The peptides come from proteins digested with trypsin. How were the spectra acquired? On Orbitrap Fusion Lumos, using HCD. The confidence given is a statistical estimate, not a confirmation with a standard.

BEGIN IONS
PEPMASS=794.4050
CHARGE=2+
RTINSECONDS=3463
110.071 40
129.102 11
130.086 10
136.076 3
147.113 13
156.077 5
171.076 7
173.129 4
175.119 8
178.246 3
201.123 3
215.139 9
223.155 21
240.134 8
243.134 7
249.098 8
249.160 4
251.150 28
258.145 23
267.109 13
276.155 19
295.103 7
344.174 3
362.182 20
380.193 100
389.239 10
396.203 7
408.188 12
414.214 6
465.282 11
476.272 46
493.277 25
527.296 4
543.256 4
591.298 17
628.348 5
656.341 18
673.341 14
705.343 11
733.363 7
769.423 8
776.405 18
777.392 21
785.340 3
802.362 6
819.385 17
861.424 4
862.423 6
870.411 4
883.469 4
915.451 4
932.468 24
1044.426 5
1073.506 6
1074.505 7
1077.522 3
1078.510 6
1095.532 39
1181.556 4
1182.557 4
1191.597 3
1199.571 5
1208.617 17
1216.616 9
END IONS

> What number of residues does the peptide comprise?
It contains 13 residues.

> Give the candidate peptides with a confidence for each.
LEHLYLNNN[Deamidated]SIEK
Confidence: 0.98
Also possible: n/a

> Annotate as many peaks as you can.
110.071 -> imm H, 129.102 -> y1-H2O, 130.086 -> y1-NH3, 136.076 -> imm Y, 147.113 -> y1, 173.129 -> internal-SI-CO, 201.123 -> internal-SI, 215.139 -> a2, 223.155 -> internal-HL-CO, 243.134 -> b2, 249.098 -> internal-EH-H2O, 251.150 -> internal-HL, 258.145 -> y2-H2O, 267.109 -> internal-EH, 276.155 -> y2, 362.182 -> b3-H2O, 380.193 -> b3, 389.239 -> y3, 414.214 -> internal-HLY, 465.282 -> a4, 476.272 -> y4, 493.277 -> b4, 527.296 -> internal-HLYL, 543.256 -> internal-EHLY, 591.298 -> y5, 628.348 -> a5, 656.341 -> b5, 673.341 -> y11(2+), 705.343 -> y6, 769.423 -> b6, 802.362 -> y7-NH3, 819.385 -> y7, 883.469 -> b7, 932.468 -> y8, 1077.522 -> y9-H2O, 1078.510 -> y9-NH3, 1095.532 -> y9, 1181.556 -> b10-H2O, 1182.557 -> b10-H2O 13C, 1191.597 -> y10-NH3, 1199.571 -> b10, 1208.617 -> y10

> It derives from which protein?
Prolargin (PRELP, P51888), residues 313 to 325.

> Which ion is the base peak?
The ion observed at m/z 380.193 is b3. It represents the first 3 residues (LEH), charge 1+.